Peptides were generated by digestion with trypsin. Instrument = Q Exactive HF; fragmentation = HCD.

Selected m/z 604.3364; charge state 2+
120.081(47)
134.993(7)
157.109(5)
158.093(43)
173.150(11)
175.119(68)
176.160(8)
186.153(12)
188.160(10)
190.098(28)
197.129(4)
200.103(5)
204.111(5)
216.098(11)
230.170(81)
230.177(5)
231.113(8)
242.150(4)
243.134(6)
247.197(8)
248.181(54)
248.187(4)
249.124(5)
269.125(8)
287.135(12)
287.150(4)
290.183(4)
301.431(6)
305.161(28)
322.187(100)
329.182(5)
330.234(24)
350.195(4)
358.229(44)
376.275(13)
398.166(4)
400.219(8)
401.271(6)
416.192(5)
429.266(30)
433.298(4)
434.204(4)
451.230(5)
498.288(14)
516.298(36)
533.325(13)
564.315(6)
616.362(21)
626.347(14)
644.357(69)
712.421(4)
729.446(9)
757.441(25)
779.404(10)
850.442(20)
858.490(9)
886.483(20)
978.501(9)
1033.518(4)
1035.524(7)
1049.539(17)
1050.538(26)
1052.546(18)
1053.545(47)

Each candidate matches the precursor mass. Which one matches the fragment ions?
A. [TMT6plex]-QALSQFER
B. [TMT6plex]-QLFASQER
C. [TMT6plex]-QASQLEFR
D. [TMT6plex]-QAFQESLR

The peptide is [TMT6plex]-QASQLEFR (C).

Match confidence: 0.99
Explained peaks: 120.081 is imm. F, 157.109 is y1-H2O, 158.093 is y1-NH3, 175.119 is y1, 216.098 is internal SQ, 230.170 is cleaved tag, 242.150 is internal QL, 243.134 is internal LE, 269.125 is internal ASQ-H2O, 287.135 is internal ASQ, 305.161 is y2-NH3, 322.187 is y2, 329.182 is internal SQL, 330.234 is a1, 358.229 is b1, 400.219 is internal ASQL, 401.271 is a2, 429.266 is b2, 434.204 is y3-NH3, 451.230 is y3, 498.288 is b3-H2O, 516.298 is b3, 564.315 is y4, 616.362 is a4, 626.347 is b4-H2O, 644.357 is b4, 729.446 is a5, 757.441 is b5, 779.404 is y6, 850.442 is y7, 858.490 is a6, 886.483 is b6